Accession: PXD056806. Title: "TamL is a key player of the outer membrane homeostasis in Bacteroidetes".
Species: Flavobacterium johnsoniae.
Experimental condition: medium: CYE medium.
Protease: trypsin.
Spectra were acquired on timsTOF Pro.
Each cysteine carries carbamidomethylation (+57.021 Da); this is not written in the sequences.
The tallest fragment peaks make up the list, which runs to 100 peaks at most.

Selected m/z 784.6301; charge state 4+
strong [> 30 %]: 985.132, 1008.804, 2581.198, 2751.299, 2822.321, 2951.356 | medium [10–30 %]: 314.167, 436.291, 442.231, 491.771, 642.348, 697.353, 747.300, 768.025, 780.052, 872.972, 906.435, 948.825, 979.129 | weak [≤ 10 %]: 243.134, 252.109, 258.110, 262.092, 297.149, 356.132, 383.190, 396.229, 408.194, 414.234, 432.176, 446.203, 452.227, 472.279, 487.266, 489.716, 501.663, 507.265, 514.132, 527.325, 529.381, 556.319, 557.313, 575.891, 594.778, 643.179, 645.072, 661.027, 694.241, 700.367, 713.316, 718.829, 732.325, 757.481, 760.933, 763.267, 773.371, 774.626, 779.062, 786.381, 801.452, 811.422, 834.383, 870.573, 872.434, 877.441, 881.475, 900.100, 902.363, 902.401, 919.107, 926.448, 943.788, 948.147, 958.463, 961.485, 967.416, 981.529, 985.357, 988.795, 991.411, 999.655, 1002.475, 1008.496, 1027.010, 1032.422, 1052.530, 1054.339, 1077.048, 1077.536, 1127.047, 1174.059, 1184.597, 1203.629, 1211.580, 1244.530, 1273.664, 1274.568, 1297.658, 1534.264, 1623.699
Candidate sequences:
- LAEAGLYAYNHNLDTSEEYYKDVISTR [good, 90%]
PTMs: none; Formula: C139H207N35O48; Theoretical neutral mass: 3134.4833 Da; Precursor mass error: +2.6 ppm; Bonds covered: 9 of 26; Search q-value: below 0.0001; Source protein: Biotin synthase (bioB, A5FLT1); Residues: 145-171; Taxon: Flavobacterium johnsoniae; Neutral mass: 3134.491 Da; Order not shown by the fragments: L1-A2, Y7-A8, Y9-D14, T15-E17, E18-Y19, Y20-R27
Peak assignments: 981.529 -> y8 | 1273.664 -> y10 | 1174.059 -> y19^2+ | 2581.198 -> y21 | 2751.299 -> y23 | 2822.321 -> y24 | 2951.356 -> y25 | 314.167 -> b3 | 442.231 -> b5 | 773.371 -> b14^2+ | 801.452 -> y7-17 | 958.463 -> y16-17^2+ | 700.367 -> b7-18 | 414.234 -> a5 | 258.110 -> int. EAG